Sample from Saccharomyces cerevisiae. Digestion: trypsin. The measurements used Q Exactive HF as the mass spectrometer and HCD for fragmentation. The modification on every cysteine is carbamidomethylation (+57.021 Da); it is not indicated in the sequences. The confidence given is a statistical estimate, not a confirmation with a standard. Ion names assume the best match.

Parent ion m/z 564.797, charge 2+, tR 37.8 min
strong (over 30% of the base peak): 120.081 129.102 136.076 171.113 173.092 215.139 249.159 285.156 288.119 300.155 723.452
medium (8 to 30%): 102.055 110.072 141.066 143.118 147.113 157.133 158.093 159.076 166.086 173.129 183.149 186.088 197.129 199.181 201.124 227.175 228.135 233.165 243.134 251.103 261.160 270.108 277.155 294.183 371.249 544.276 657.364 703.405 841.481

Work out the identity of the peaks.
- immonium E, 102.055
- immonium F, 120.081
- y1-H2O+, 129.102
- immonium Y, 136.076
- b2-H2O+, 141.066
- y1+, 147.113
- b2+, 159.076
- b3-H2O+, 270.108
- y2-NH3+, 277.155
- b3+, 288.119
- y2+, 294.183
- y4+, 544.276
- y5+, 657.364
- y7+, 841.481

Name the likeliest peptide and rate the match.
ASEALISYFK
Conf.: 0.90

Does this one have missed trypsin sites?
Zero.

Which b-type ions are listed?
b2 and b3.